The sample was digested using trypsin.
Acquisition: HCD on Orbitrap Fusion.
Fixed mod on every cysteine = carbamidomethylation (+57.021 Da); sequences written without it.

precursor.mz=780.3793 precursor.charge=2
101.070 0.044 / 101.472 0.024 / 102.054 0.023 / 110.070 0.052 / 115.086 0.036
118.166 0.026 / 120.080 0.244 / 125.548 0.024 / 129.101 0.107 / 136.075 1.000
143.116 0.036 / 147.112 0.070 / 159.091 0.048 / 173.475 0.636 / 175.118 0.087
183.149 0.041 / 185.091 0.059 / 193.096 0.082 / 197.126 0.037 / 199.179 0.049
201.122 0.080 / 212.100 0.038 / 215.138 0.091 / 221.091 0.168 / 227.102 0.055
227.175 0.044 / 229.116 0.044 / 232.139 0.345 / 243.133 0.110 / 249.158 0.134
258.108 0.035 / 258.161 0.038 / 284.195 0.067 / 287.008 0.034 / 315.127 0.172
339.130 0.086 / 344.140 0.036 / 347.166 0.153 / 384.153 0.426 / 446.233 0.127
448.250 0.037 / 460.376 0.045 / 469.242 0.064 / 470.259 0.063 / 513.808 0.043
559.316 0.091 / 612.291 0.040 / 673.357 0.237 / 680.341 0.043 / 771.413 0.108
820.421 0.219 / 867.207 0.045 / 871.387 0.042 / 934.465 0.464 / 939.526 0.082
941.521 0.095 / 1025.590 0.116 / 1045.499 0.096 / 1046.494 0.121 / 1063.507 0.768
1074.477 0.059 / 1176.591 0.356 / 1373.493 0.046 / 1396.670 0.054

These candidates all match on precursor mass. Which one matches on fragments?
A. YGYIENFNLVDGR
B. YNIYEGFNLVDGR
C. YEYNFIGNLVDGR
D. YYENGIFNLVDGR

A, YGYIENFNLVDGR. b and y ions that find a matching peak: 13 for A, 8 for B, 7 for C and 8 for D.

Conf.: near certain
Interpreted peaks: imm E (102.054), imm F (120.080), imm Y (136.075), y1 (175.118), a2 (193.096), int. IE-CO (215.138), b2 (221.091), y2 (232.139), int. IE (243.133), y3 (347.166), b3 (384.153), y4 (446.233), y5 (559.316), y6 (673.357), y7 (820.421), y8 (934.465), y9-H2O (1045.499), y9-H2O 13C (1046.494), y9 (1063.507), y10 (1176.591), y12 (1396.670)